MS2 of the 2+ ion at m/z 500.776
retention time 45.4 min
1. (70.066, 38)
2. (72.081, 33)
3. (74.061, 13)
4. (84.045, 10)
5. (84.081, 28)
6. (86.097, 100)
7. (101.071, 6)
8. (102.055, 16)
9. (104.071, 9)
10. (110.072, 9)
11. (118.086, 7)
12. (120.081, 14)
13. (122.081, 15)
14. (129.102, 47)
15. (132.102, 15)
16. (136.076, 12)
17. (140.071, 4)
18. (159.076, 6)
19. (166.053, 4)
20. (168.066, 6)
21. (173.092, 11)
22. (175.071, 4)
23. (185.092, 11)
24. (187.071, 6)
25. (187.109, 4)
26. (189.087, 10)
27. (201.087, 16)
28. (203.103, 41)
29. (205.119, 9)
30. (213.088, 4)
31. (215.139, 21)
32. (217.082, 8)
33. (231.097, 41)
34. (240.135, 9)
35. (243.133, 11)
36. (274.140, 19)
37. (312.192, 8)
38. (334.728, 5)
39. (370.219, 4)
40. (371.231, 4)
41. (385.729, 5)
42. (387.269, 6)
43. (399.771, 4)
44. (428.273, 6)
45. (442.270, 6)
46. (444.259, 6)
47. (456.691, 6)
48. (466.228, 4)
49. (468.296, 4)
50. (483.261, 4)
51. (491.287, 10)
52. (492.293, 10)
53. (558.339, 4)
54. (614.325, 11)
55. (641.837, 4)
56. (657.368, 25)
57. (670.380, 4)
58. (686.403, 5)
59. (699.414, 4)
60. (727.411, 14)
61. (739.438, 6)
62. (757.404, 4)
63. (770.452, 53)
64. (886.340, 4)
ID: TEINRLPSA (prob. 99%)
Formula: C42H73N13O15 | Calculated monoisotopic mass: 999.5349 Da | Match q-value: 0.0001 | Protein: N-acetyltransferase ESCO2 (ESCO2, Q56NI9) | Protein's organism: Homo sapiens
Identified fragments: 86.097 = L/I immonium | 770.452 = y7 | 231.097 = b2 | 203.103 = a2 | 70.066 = P immonium | 657.368 = y6 | 215.139 = int EI-CO | 274.140 = y3 | 102.055 = E immonium | 727.411 = b6 | 74.061 = a1 | 614.325 = b5 | 243.133 = int EI | 185.092 = int PS | 84.045 = E-H2O immonium | 159.076 = y2-H2O | 385.729 = y7++ | 699.414 = a6 | 213.088 = b2-H2O

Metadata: Organism(s): Homo sapiens. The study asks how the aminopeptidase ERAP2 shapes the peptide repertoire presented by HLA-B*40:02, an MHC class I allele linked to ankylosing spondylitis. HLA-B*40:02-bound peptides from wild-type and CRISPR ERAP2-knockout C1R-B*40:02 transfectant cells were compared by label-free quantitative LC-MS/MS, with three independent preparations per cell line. Conditions of this sample: strain: HMy2.C1R transfected with HLA-B*40:02; material: B lymphoblastoid cells; extract: HLA class I-bound peptides (W6/32 immunoaffinity, acid elution). The peptides under study were measured in the absence of a protease digestion step. Fragmentation: HCD; instrument: Q Exactive.